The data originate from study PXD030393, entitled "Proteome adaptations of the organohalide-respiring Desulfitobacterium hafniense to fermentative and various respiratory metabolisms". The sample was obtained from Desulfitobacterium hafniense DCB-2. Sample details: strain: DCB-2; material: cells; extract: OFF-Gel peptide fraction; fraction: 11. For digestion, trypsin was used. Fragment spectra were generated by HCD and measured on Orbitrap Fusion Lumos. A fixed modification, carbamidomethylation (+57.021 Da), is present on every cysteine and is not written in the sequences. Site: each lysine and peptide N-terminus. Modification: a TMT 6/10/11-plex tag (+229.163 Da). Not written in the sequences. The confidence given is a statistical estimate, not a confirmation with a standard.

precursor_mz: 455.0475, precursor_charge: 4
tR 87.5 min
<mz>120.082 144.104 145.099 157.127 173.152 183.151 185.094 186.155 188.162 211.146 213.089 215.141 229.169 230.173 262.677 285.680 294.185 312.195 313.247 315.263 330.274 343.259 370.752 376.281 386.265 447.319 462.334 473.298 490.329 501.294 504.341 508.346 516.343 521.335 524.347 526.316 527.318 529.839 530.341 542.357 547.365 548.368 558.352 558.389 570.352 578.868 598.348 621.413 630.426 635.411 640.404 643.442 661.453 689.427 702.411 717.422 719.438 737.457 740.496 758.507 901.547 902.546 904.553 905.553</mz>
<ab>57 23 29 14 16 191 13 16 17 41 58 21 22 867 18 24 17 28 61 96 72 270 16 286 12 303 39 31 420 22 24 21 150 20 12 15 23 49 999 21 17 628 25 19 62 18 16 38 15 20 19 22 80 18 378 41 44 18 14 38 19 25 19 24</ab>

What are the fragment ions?
  376.281 y(1)
  447.319 y(2)
  548.368 y(3)
  661.453 y(4)
  758.507 y(5)
  558.389 y(6)^2
  343.259 b(1)
  490.329 b(2)
  702.411 b(4)
  530.341 b(5)^2
  578.868 b(6)^2
  635.411 b(7)^2
  643.442 y(4)-H2O
  740.496 y(5)-H2O
  370.752 y(5)-H2O^2
  521.335 b(5)-H2O^2
  570.352 b(6)-NH3^2
  315.263 a(1)
  462.334 a(2)
  183.151 int PI-CO
  185.094 int PD-CO
  211.146 int PI
  213.089 int PD
  215.141 int IT
  294.185 int PIT-H2O
  312.195 int PIT
  473.298 int DK
  717.422 int FPDK
  120.082 imm(F)
  230.173 whole tag

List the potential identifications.
IFPDKPITAK 0.99

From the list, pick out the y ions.
y1, y2, y3, y4, y5 and y6.

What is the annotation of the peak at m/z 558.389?
Peak m/z 558.389 -> y(6)^2: the last 6 residues (KPITAK), charge 2+.

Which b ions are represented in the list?
b1, b2, b4, b5, b6 and b7.

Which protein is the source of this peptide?
Large ribosomal subunit protein uL16 (rplP, B8G1X3), residues 68 to 77.